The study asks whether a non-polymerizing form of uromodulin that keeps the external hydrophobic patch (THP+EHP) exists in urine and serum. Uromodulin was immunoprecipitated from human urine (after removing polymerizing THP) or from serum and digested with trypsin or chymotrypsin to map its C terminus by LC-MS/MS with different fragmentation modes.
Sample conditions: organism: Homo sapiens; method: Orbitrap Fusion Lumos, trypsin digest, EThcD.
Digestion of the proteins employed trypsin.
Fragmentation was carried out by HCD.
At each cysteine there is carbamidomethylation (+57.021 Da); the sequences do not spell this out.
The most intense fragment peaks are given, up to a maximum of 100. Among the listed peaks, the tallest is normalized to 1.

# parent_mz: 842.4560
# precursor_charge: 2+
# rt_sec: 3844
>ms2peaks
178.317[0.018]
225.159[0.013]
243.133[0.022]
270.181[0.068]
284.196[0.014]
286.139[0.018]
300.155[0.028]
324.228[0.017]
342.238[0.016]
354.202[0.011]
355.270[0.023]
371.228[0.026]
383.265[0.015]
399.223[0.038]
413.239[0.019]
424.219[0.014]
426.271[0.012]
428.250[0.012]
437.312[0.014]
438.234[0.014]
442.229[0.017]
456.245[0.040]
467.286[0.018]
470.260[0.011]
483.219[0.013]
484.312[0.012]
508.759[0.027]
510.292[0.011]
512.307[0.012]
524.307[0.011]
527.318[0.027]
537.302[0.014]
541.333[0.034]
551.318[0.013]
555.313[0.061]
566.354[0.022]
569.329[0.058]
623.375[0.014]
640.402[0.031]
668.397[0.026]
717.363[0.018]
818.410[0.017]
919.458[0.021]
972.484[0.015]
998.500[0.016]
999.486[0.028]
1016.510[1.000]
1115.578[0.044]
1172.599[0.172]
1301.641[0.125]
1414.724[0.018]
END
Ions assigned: 243.13 (IE internal), 270.18 (b3), 284.20 (GII internal), 286.14 (EGV internal), 300.16 (IEG internal), 355.27 (a4), 383.27 (b4), 399.22 (IEGV internal), 413.24 (GIIE internal), 484.31 (a5), 508.76 (y9++), 512.31 (b5), 541.33 (a6), 551.32 (b6-H2O), 569.33 (b6), 640.40 (a7), 668.40 (b7), 717.36 (y6), 818.41 (y7), 919.46 (y8), 998.50 (y9-H2O), 999.49 (y9-NH3), 1016.51 (y9), 1115.58 (y10), 1172.60 (y11), 1301.64 (y12), 1414.72 (y13)
Candidate peptides: {"VGIIEGVPTTTNAQQR": 0.99}
Elemental formula: C71H122N22O25; Bonds covered: 8 of 15; Neutral mass: 1682.897 Da; Order not fixed by the main ion series: V1-I3, T11-R16